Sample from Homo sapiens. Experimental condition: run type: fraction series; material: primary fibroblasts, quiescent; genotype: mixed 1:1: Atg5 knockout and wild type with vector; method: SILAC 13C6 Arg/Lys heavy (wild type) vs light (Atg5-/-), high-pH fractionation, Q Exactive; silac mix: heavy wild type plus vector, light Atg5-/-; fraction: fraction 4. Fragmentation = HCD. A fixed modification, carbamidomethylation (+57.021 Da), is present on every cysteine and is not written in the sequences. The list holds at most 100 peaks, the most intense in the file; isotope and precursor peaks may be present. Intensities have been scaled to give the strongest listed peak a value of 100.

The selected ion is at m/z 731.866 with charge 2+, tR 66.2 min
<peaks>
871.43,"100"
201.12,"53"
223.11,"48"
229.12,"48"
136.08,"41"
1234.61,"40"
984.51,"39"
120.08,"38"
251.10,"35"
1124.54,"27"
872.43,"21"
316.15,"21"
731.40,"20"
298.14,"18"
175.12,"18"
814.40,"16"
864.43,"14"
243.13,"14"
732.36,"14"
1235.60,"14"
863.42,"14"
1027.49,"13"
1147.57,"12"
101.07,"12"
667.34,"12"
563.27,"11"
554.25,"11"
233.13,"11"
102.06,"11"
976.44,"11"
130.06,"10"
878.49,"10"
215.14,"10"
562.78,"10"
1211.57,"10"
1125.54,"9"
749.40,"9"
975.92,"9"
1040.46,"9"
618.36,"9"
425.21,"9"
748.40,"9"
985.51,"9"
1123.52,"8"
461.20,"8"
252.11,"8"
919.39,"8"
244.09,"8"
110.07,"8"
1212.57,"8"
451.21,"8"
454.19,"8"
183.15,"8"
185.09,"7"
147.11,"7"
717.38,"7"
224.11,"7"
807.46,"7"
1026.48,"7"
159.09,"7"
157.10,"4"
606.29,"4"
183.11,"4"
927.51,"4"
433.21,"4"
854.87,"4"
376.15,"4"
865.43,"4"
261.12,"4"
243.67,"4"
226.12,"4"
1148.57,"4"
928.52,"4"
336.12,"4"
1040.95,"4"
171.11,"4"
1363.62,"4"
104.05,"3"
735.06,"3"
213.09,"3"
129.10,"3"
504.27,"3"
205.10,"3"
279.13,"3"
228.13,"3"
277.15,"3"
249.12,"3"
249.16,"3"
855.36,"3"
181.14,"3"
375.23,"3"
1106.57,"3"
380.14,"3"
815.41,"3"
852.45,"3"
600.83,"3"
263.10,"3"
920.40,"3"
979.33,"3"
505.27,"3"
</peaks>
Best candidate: VESYIGFIESYR - firm
Intensity explained: 59%; Source protein: Dipeptidyl peptidase 3 (DPP3, Q9NY33); Position in protein: 308-319; Taxon: Homo sapiens; Order taken from the database: V1-E2, S10-Y11
Assignments:
y1	175.12
y3	425.21
y4	554.25
y5	667.34
y6	814.40
y7	871.43
y8	984.51
y9	1147.57
y10	1234.61
b2	229.12
b3	316.15
b3-H2O	298.14
b4-H2O	461.20
a2	201.12
internal IG	171.11
internal GF	205.10
internal IE-CO	215.14
internal SY-CO	223.11
internal IE	243.13
internal YI-CO	249.16
internal SY	251.10
internal YI	277.15
internal ESY	380.14
imm E	102.06
imm F	120.08
imm Y	136.08
internal SY-CO+i	224.11
internal SY+i	252.11
y6+i	815.41
y7+i	872.43
y8+i	985.51
y9+i	1148.57